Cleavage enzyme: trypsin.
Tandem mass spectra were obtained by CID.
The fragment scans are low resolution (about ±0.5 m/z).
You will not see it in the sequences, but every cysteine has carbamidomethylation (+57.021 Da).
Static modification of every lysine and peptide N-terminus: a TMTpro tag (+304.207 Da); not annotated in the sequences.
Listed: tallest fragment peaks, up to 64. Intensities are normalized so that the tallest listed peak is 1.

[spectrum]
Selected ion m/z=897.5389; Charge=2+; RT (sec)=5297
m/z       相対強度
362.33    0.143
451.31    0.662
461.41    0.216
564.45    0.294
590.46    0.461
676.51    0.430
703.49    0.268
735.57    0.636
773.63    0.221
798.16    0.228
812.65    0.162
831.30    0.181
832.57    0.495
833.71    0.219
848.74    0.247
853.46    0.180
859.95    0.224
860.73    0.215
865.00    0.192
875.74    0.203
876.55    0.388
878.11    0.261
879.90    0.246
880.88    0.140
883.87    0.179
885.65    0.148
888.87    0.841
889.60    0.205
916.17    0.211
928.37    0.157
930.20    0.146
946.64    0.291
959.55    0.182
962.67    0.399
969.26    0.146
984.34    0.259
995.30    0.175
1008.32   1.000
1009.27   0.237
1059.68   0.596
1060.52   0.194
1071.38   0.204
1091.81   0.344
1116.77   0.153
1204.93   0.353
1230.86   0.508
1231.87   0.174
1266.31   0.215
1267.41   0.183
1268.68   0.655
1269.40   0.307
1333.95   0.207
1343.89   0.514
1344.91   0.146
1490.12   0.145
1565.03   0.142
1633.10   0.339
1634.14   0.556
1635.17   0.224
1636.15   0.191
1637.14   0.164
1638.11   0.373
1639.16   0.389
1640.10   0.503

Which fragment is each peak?
m/z 451.31: y1 +K
m/z 564.45: y2 +L
m/z 735.57: y4 +GN
m/z 848.74: y5 +L
m/z 962.67: y6 +N
m/z 1091.81: y7 +E
m/z 1204.93: y8 +I
m/z 1333.95: y9 +E
m/z 362.33: b1 +G
m/z 461.41: b2 +V
m/z 590.46: b3 +E
m/z 703.49: b4 +I
m/z 832.57: b5 +E
m/z 946.64: b6 +N
m/z 1059.68: b7 +L
m/z 1116.77: b8 +G
m/z 1230.86: b9 +N
m/z 1343.89: b10 +L
m/z 888.87: p-H2O²⁺
m/z 833.71: b5+i
m/z 1060.52: b7+i
m/z 1231.87: b9+i
m/z 1344.91: b10+i

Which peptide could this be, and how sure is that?
1. GVEIENLGNLK | almost certain, 99%

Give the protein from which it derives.
Nuclear receptor coactivator 4 (NCOA4, Q13772), residues 357 to 367.

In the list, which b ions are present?
b1, b2, b3, b4, b5, b6, b7, b8, b9 and b10.

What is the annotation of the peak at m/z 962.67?
The peak at m/z 962.67 belongs to y6, i.e. the last 6 residues (NLGNLK), charge 1+.

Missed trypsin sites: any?
The peptide contains none.